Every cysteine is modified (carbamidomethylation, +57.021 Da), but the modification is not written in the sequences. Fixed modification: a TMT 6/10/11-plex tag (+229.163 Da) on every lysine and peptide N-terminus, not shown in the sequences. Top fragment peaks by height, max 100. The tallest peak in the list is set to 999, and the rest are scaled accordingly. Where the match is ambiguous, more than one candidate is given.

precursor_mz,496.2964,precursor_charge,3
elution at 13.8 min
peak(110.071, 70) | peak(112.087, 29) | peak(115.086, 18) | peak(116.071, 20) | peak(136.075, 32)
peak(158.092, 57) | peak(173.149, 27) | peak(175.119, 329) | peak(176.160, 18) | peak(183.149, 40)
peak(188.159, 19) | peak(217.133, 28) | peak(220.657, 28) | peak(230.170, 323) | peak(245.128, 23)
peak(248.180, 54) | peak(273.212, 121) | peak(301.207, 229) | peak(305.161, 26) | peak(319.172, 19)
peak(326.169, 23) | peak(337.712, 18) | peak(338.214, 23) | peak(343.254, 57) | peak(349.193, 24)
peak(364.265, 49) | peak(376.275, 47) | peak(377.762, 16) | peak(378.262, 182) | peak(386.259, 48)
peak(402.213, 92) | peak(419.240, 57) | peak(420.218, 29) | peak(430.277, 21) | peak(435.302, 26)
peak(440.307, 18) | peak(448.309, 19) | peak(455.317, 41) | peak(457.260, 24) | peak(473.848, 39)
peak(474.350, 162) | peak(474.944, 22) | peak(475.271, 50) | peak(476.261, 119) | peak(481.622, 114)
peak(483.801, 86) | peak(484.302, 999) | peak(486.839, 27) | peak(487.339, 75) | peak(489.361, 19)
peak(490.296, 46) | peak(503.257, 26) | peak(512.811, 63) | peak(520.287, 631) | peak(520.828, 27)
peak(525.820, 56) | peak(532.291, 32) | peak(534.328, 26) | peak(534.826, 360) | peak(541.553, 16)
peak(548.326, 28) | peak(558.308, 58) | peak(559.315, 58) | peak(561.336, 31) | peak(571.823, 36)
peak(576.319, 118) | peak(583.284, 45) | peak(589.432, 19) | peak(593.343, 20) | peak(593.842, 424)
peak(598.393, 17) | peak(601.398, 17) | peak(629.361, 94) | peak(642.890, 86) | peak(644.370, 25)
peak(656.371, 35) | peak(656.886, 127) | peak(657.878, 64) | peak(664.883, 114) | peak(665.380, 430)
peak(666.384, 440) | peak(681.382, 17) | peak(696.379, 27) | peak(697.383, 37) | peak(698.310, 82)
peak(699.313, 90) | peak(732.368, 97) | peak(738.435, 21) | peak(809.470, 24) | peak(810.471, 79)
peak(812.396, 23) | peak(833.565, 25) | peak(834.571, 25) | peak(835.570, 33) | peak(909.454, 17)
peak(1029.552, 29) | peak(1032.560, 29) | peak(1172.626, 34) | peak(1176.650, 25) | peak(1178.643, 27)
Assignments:
- 175.119: y1 +R
- 419.240: y3 +PF
- 520.287: y4 +T
- 732.368: y6 +PD
- 593.842: y8^2 +PK
- 301.207: b1 +A
- 378.262: b3^2 +PK
- 484.302: b5^2 +PD
- 534.826: b6^2 +T
- 656.886: b8^2 +PF
- 158.092: y1-NH3
- 305.161: y2-NH3
- 402.213: y3-NH3
- 503.257: y4-NH3
- 525.820: b6-H2O^2
- 273.212: a1
- 490.296: p-H2O^3
- 217.133: int. PF-CO
- 245.128: int. PF
- 455.317: int. PK
- 112.087: imm R-NH3
- 230.170: cleaved tag
Best candidate: APKPDTPFR [0.95]
Formula: C63[13C]8H113N15[15N]2O17
Monoisotopic mass: 1485.8709 Da
Mass error: -2.4 ppm
Cleavages seen: 5 of 8
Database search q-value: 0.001
Source protein: V-type proton ATPase subunit a (CTHT_0006730, G0RYH7)
Protein positions: 2-10

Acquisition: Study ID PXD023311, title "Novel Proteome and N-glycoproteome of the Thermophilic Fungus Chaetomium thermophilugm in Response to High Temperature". Taxon: Thermochaetoides thermophila. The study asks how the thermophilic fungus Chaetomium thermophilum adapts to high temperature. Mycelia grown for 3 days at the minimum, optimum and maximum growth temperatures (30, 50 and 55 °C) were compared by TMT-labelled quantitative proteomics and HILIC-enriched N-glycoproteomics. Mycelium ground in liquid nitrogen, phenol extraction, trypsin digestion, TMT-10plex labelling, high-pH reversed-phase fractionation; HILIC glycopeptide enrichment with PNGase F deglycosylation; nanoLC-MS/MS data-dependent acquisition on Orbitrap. Sample details: strain: CGMCC 3.17990; material: mycelium; medium: CCM medium; time: 3 days growth; temperature: 30, 50 and 55 °C mixed in one TMT set; fraction: 18. Digest: trypsin. Instrument: Q Exactive Plus (fragmentation by HCD).